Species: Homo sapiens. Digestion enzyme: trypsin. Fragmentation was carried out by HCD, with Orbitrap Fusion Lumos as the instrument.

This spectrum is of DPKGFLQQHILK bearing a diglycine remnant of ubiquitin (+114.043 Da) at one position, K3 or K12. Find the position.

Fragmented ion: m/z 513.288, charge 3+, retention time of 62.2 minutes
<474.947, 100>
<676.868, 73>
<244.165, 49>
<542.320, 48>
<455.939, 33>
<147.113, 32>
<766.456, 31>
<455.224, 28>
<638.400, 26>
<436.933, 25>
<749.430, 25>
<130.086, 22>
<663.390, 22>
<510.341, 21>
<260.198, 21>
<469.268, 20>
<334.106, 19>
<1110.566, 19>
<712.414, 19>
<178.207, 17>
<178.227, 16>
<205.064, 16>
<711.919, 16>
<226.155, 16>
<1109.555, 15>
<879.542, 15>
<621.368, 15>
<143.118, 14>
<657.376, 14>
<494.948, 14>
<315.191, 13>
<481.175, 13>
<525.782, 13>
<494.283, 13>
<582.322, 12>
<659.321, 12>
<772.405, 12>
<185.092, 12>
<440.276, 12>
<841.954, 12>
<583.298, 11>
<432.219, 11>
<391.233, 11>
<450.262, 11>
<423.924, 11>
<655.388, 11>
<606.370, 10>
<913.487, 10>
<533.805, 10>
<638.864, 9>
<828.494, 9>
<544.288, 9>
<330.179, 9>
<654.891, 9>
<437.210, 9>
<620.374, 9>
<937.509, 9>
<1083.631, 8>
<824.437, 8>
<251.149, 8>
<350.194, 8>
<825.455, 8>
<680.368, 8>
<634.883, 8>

ion(s): y1+ at 147.113, y9++ at 542.320 and y6+ at 766.456 | fits: K3 | does not fit: K12. The answer is K3, corresponding to DPK[GG]GFLQQHILK.

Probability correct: 99%
Fragment ions: 147.11 y1+, 260.20 y2+, 510.34 y4+, 638.40 y5+, 766.46 y6+, 879.54 y7+, 440.28 y7++, 1083.63 y9+, 542.32 y9++, 663.39 y10++, 711.92 y11++, 474.95 y11+++, 455.22 b3+, 659.32 b5+, 772.41 b6+, 583.30 b9++, 130.09 y1-NH3+, 621.37 y5-NH3+, 749.43 y6-NH3+, 533.81 y9-NH3++, 437.21 b3-H2O+, 185.09 a2+, 544.29 int. PK[GG]GF, 657.38 int. PK[GG]GFL, 712.41 y11++ 13C